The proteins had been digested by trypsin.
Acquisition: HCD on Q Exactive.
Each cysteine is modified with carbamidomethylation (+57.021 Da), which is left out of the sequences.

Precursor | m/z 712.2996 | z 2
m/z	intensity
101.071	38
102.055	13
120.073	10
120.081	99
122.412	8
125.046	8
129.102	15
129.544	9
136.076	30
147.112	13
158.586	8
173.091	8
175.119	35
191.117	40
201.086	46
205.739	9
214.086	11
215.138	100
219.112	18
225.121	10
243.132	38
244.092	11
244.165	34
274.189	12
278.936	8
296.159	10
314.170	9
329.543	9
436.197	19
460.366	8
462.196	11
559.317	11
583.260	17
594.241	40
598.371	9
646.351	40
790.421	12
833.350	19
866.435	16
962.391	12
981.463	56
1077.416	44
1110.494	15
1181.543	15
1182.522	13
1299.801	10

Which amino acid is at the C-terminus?
That is arginine (R).

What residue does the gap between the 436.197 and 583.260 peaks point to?
gap=147.063; residue=phenylalanine (F); residue mass=147.068

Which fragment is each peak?
ion	m/z
F immonium	120.081
y8	1077.416
y9-H2O++	594.241
a2	191.117
Q immonium	101.071
y1	175.119
Y immonium	136.076
y3	436.197
y6	833.350
b2	219.112
y4	583.260
E immonium	102.055
y7	962.391
b4	462.196

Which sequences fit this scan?
FAQDESYFTCR
Chance of being right: 99%
Probably co-isolated: ELAEDGYSGVEVR [z=2] - b2 243.132, b3 314.170, y5 559.317, y6 646.351, y8 866.435, y9 981.463, y10 1110.494